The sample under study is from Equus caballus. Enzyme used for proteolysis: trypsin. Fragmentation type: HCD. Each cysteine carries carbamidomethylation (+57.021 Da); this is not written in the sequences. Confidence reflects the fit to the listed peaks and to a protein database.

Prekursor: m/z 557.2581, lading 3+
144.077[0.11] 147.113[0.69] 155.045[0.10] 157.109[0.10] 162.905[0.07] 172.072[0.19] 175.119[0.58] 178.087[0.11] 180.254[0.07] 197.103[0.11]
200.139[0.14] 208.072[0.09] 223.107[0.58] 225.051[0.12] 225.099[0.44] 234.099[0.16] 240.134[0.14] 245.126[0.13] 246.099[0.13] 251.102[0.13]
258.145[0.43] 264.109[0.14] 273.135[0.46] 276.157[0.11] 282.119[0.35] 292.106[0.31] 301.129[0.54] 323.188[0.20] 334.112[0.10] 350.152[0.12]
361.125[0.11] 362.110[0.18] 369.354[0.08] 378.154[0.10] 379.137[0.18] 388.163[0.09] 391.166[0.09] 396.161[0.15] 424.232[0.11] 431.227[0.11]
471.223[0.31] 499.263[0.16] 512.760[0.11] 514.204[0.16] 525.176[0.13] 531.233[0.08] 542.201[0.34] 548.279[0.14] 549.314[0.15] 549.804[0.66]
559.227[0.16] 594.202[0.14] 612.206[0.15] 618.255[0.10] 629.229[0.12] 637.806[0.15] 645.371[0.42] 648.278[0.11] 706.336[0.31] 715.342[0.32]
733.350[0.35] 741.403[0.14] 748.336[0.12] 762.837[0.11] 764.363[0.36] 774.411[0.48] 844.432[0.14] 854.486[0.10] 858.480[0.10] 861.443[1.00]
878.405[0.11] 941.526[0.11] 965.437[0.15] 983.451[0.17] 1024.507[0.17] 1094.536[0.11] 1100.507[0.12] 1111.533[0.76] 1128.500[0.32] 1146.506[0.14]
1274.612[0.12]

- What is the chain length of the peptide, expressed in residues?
  Its length is 14 residues.

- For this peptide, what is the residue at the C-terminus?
  K = lysine.

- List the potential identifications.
  1. NGSHYSYSENRVEK - 0.99

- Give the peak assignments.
  a(2) at 144.077 | y(1) at 147.113 | b(2)-NH3 at 155.045 | b(2) at 172.072 | y(2)-H2O at 258.145 | internal GSH-H2O at 264.109 | y(2) at 276.157 | internal GSH at 282.119 | y(5)++ at 323.188 | b(4)-H2O at 378.154 | b(4)-NH3 at 379.137 | internal SHY at 388.163 | b(4) at 396.161 | y(7)++ at 431.227 | y(11)+++ at 471.223 | internal ENRV at 499.263 | y(8)++ at 512.760 | a(5) at 531.233 | b(5)-NH3 at 542.201 | b(5) at 559.227 | b(6)-NH3 at 629.229 | y(10)++ at 637.806 | y(5) at 645.371 | b(11)++ at 648.278 | y(11)++ at 706.336 | y(6) at 774.411 | y(7)-NH3 at 844.432 | y(7) at 861.443 | y(8) at 1024.507 | y(9) at 1111.533 | y(10) at 1274.612